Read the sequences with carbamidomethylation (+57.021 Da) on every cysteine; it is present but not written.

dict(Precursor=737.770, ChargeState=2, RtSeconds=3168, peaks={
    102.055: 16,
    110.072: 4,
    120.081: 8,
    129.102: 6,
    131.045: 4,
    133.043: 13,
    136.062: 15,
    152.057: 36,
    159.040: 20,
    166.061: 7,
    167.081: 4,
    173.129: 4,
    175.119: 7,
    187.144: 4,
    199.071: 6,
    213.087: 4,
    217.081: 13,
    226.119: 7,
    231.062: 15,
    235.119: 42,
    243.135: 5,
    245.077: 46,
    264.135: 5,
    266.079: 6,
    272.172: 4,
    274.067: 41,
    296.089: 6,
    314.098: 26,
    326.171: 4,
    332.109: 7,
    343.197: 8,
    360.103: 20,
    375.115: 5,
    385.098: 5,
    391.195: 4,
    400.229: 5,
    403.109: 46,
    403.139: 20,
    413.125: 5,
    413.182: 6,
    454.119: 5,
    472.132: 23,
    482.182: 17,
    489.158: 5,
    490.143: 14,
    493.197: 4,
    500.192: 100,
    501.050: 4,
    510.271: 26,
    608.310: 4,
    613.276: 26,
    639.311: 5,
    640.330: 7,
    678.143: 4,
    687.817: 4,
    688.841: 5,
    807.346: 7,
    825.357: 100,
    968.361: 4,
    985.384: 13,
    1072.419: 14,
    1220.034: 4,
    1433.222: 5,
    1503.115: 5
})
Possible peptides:
1) (+43.01)-DDESCPDLPHSC - 99%
Mods: carbamylation on the N-terminus | Calculated mass: 1473.5137 Da | Matched intensity: 71% | Cleavages seen: 9 of 11 | From protein: Collagen alpha-1(XIV) chain (COL14A1, Q05707) | Protein positions: 1440-1451 | Organism: Homo sapiens | Order taken from the database: P6-D7, S11-C12
Assigned peaks: 102.055 = imm. E, 110.072 = imm. H, 131.045 = a1, 133.043 = imm. C(cam), 159.040 = b1, 199.071 = internal-ES-H2O, 213.087 = internal-PD, 217.081 = internal-ES, 235.119 = internal-PH, 245.077 = internal-DE, 266.079 = y2, 274.067 = b2, 314.098 = internal-DES-H2O, 326.171 = internal-PDL, 332.109 = internal-DES, 375.115 = a3, 385.098 = b3-H2O, 403.109 = b3, 403.139 = y3, 413.182 = y7^2, 472.132 = b4-H2O, 482.182 = y4-H2O, 490.143 = b4, 493.197 = y8^2, 500.192 = y4, 613.276 = y5, 807.346 = y7-H2O, 825.357 = y7, 985.384 = y8, 1072.419 = y9

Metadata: The sample material stems from Homo sapiens. Sample conditions: method: Q Exactive. The technique used to fragment the peptides was HCD.